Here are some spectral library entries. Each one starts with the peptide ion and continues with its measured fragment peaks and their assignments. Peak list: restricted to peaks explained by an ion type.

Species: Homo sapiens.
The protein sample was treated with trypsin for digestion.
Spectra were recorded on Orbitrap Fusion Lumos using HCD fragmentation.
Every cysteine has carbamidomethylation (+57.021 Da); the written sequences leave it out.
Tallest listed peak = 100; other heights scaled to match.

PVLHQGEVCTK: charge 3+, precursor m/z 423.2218
129.103 61 y1-H2O
130.087 38 y1-NH3
133.044 39 imm C(cam)
147.114 44 y1
169.134 100 a2
197.130 54 b2
230.152 19 y2-H2O
248.162 62 y2
286.142 13 internal GEV
310.215 15 b3
315.132 17 internal QGE
350.221 36 internal VLH
379.213 20 internal LHQ
381.203 19 b7 2+
408.194 99 y3
419.279 20 a4
447.275 20 b4
452.192 22 internal HQGE
479.728 47 y8 2+
507.263 43 y4
693.328 70 y6
761.398 21 b7
803.377 19 y7-H2O
804.362 55 y7-NH3
821.388 31 y7
958.445 14 y8
Estimated confidence: 0.99

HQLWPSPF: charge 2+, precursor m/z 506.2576
110.071 17 imm H
120.081 14 imm F
157.097 3 internal PS-CO
159.092 6 imm W
166.086 4 y1
167.082 5 internal PS-H2O
185.092 4 internal PS
248.114 3 b2-H2O
249.099 5 b2-NH3
263.140 100 y2
266.126 27 b2
283.147 4 b4 2+
350.173 3 y3
361.200 16 b3-H2O
379.211 26 b3
428.232 4 internal QLW
429.217 3 y4-H2O
537.297 13 a4
565.292 32 b4
731.367 12 b6-H2O
749.378 9 b6
Estimated confidence: 0.99